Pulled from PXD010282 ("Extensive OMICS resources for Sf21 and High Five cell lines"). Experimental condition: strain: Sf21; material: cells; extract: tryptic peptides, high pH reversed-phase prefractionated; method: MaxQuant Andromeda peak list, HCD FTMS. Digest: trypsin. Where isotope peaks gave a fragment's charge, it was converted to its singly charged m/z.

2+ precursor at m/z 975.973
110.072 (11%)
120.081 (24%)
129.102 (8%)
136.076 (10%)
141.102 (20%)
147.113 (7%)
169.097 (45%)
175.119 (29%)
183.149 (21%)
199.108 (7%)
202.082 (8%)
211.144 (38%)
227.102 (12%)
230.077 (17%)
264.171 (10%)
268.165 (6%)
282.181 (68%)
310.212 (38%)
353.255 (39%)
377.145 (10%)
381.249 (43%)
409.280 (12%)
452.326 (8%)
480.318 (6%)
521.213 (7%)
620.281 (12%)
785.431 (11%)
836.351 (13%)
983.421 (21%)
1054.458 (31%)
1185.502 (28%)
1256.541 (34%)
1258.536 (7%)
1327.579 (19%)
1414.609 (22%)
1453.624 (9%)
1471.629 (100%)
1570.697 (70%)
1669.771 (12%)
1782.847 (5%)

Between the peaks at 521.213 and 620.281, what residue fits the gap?
Observed 99.068, residue mass 99.068, matched to valine (V).

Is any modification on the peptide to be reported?
Yes, specifically carbamidomethylation on C16.

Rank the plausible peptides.
APLVVGSAAMAFSEVC(+57.02)GER
Probability correct: 0.99

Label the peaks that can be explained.
175.119 = y1, 521.213 = y4, 620.281 = y5, 836.351 = y7, 983.421 = y8, 1054.458 = y9, 1185.502 = y10, 1256.541 = y11, 1327.579 = y12, 1414.609 = y13, 1471.629 = y14, 1570.697 = y15, 1669.771 = y16, 1782.847 = y17, 169.097 = b2, 282.181 = b3, 381.249 = b4, 480.318 = b5, 1453.624 = y14-H2O, 264.171 = b3-H2O, 141.102 = a2, 353.255 = a4, 452.326 = a5, 183.149 = internal-PL-CO, 211.144 = internal-PL, 310.212 = internal-PLV, 409.280 = internal-PLVV, 120.081 = immonium F

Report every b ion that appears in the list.
b2, b3, b4 and b5.